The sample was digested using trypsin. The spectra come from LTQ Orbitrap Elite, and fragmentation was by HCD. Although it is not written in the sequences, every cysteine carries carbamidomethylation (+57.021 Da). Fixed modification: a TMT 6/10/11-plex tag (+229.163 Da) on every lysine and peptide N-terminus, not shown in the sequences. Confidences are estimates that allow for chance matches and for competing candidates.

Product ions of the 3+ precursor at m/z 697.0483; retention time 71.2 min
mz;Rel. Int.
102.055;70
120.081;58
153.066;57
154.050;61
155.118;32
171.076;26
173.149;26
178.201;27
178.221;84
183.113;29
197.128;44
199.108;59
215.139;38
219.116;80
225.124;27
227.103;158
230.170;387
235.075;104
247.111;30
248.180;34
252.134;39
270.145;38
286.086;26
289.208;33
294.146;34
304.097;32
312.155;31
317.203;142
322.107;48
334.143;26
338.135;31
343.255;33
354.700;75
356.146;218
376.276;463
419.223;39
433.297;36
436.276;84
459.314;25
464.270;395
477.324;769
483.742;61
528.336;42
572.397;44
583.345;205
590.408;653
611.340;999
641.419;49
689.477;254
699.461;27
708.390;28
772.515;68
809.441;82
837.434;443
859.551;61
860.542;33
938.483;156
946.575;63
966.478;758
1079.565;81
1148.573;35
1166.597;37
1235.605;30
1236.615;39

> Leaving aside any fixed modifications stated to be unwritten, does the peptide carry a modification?
Yes, the peptide carries oxidation on M10.

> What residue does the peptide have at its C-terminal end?
Lysine [K].

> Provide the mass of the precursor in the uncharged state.
Mass (neutral) 2088.123 Da, computed as (m/z − 1.00728) × 3.

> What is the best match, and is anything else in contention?
SFFPEEISSM(ox)VLTK
Est. probability: 0.99
Lower-ranked matches: none found

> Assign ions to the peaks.
- 611.34: b3
- 477.32: y2
- 966.48: b6
- 590.41: y3
- 376.28: y1
- 837.43: b5
- 464.27: b2
- 230.17: whole tag
- 689.48: y4
- 356.15: internal PEE
- 583.35: a3
- 227.10: internal PE
- 938.48: a6
- 317.20: b1
- 235.08: internal SM(ox)
- 436.28: a2
- 809.44: a5
- 1079.57: b7
- 219.12: internal M(ox)V-CO
- 102.06: E immonium
- 772.52: y5-CH4SO
- 946.58: y7-CH4SO
- 859.55: y6-CH4SO
- 199.11: internal PE-CO
- 120.08: F immonium
- 322.11: internal SSM(ox)
- 572.40: y3-H2O
- 197.13: internal LT-H2O
- 1236.62: b9-H2O iso1
- 215.14: internal LT
- 1166.60: b8
- 289.21: a1
- 304.10: internal SSM(ox)-H2O
- 338.14: internal PEE-H2O
- 1235.61: b9-H2O
- 247.11: internal M(ox)V
- 708.39: b4
- 334.14: internal SM(ox)V
- 459.31: y2-H2O

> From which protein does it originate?
Heat shock 70 kDa protein 1A (Hspa1a, Q61696), residues 113 to 126; it is shared, with other genes numbering 3.

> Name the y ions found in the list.
y1, y2, y3 and y4.

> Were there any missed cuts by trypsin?
None.